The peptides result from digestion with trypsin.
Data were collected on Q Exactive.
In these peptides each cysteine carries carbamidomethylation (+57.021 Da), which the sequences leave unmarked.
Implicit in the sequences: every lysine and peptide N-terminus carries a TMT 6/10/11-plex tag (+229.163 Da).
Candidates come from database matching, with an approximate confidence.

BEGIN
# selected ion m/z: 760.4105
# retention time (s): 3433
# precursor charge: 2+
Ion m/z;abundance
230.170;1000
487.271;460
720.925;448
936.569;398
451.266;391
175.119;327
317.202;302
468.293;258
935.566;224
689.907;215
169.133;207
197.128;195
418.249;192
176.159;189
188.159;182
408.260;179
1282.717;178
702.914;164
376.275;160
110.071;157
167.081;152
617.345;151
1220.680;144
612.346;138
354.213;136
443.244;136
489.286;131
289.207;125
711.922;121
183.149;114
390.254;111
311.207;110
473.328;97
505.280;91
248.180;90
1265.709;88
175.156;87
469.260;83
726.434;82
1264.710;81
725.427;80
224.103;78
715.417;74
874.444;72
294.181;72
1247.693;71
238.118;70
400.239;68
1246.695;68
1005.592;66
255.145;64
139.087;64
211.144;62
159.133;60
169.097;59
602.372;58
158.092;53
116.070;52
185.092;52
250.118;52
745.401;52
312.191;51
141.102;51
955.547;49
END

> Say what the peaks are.
- y1 +R, 175.119
- y4 +PPV, 468.293
- y6 +GS, 612.346
- y7 +I, 725.427
- y9 +PI, 935.566
- b1 +S, 317.202
- b2 +T, 418.249
- y1-NH3, 158.092
- y3-NH3, 354.213
- y4-NH3, 451.266
- b2-H2O, 400.239
- b3-H3PO4, 487.271
- a1, 289.207
- a2, 390.254
- internal-PPV, 294.181
- cleaved tag, 230.170

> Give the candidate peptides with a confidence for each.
{"STS[Phospho]PIIGSPPVR": "near certain"}

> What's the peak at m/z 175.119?
That peak, m/z 175.119, is y1: the last residue (R), charge 1+.

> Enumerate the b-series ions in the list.
b1 and b2.

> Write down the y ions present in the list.
y1, y4, y6, y7 and y9.